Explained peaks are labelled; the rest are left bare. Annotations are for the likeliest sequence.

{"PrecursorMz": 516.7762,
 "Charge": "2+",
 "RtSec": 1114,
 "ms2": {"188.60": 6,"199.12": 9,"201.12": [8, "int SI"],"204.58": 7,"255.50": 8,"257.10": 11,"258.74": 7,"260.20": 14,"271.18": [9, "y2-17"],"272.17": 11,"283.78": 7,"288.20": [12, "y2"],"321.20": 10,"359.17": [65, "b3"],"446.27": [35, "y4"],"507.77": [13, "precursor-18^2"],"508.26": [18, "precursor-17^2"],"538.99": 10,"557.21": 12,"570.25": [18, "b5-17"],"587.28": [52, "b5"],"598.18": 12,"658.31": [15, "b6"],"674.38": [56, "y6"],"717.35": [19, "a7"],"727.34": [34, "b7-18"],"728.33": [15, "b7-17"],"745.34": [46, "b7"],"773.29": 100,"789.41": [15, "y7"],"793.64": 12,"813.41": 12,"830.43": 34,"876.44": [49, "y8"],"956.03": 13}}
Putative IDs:
- RSDVEASIR - 0.99
Mods: none; Chemical formula: C41H73N15O16; Monoisotopic mass: 1031.5360 Da; Precursor error: +1.8 ppm; Share of listed intensity explained: 62%; Bond coverage: 6 of 8; Precursor neutral mass: 1031.538 Da; Order not shown by the fragments: V4-E5, I8-R9

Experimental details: Species: Leishmania mexicana MHOM/GT/2001/U1103. Recorded for this sample: strain: MHOM/GT/2001/U1103 Cas9 T7; material: flagellar skeletons (axonemes) of promastigotes; genotype: parental (Cas9 T7); extract: detergent- and salt-insoluble flagellar skeleton fraction. The sample was digested using trypsin. Mass spectrometer: Q Exactive. Fragmentation method: HCD.